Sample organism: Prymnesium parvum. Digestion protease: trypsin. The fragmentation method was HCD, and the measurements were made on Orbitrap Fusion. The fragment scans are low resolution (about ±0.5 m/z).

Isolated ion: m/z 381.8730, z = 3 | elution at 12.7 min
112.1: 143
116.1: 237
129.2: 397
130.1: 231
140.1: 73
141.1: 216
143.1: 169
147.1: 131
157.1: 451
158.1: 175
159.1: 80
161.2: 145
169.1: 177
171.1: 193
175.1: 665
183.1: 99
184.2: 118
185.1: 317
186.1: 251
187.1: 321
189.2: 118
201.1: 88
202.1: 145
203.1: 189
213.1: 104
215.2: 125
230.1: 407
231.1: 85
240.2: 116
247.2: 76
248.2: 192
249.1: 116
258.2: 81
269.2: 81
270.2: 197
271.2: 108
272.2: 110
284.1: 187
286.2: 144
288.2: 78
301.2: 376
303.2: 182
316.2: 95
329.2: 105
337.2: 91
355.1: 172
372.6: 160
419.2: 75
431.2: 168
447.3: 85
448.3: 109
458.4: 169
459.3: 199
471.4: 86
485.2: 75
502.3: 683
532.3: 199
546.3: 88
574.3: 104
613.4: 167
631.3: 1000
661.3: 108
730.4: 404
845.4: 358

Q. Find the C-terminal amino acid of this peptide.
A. Arginine, written R.

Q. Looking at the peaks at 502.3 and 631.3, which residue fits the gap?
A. That is a gap of 129.0, so it matches glutamate (E) (residue mass 129.0).

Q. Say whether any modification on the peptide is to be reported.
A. Modifications to report: none.

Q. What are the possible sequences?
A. IANDVEAQKR
P(correct): 0.99

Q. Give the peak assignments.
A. 157.1 -> a2 or y1-H2O, 175.1 -> y1, 185.1 -> b2, 248.2 -> b5-H2O++, 286.2 -> y2-NH3, 303.2 -> y2, 316.2 -> y5++, 431.2 -> y3, 502.3 -> y4, 631.3 -> y5, 730.4 -> y6, 845.4 -> y7

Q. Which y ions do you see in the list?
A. y1, y2, y3, y4, y5, y6 and y7.

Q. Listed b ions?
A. b2.

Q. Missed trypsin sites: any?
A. The missed-cleavage count is 1, with no cut after K9.